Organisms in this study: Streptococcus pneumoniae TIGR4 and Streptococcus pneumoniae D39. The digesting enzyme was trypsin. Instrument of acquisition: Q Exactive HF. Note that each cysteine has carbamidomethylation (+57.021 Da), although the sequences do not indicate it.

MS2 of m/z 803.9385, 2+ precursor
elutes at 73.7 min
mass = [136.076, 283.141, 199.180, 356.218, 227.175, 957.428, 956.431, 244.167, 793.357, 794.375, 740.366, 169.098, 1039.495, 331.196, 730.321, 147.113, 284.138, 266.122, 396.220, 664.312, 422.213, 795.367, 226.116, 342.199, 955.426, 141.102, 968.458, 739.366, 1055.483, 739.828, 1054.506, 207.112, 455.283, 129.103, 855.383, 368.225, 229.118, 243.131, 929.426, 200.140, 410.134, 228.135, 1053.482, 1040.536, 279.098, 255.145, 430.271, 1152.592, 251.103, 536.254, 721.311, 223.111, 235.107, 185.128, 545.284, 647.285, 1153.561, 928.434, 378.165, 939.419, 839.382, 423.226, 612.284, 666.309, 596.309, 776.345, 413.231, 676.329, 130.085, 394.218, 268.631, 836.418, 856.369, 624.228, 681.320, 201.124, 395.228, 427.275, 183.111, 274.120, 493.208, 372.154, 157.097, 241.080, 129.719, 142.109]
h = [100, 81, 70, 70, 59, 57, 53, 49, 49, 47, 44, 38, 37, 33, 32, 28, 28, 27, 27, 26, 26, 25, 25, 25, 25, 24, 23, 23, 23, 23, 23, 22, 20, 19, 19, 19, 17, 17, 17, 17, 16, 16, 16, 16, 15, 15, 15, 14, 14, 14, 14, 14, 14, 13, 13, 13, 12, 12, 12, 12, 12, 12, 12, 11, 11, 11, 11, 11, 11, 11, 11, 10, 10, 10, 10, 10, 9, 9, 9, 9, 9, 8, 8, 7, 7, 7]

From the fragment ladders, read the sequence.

Precursor: m/z 803.9385; charge: 2+; neutral mass: 1605.862 Da.

y series (read from the C-terminus; start 19.018, water plus a proton):
y1 147.113: +128.095 = K
y3 395.228: +248.115 = a gap that may be F + T (this step gives no order)
y5 596.309: +201.081 = a gap that may be N + S (this step gives no order)
y7 740.366: +144.057 = a gap that may be G + S (this step gives no order)
y8 855.383: +115.017 = D
y9 968.458: +113.075 = L/I
y10 1039.495: +71.037 = A
y11 1152.592: +113.097 = L/I
Difference between MH+ and the last y ion: 454.28 = a stretch that the mass alone does not identify

From a start of one proton (1.007), the b ions read from the N-terminal end:
b2 227.175: +226.168 = perhaps L/I + L/I
b3 356.218: +129.043 = E
b4 455.283: +99.065 = V

From these steps alone: (226.168 Da)EVLALD(144.057 Da)(201.081 Da)(248.115 Da)K. Leu and Ile weigh the same, so both are written L.

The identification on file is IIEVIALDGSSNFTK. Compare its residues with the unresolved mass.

II accounts for the 226.168 gap (calc. 226.168).
GS accounts for the 144.057 gap (calc. 144.053).
SN accounts for the 201.081 gap (calc. 201.075).
FT accounts for the 248.115 gap (calc. 248.116).
Total: 1605.861 Da calculated, 1605.862 Da from the precursor.

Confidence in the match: 0.99
Peaks accounted for: 129.103 (y1-H2O), 130.085 (y1-NH3), 147.113 (y1), 199.180 (a2), 227.175 (b2), 342.199 (internal IEV), 356.218 (b3), 395.228 (y3), 455.283 (b4), 596.309 (y5), 666.309 (y6-NH3), 740.366 (y7), 855.383 (y8), 968.458 (y9), 1039.495 (y10), 1152.592 (y11)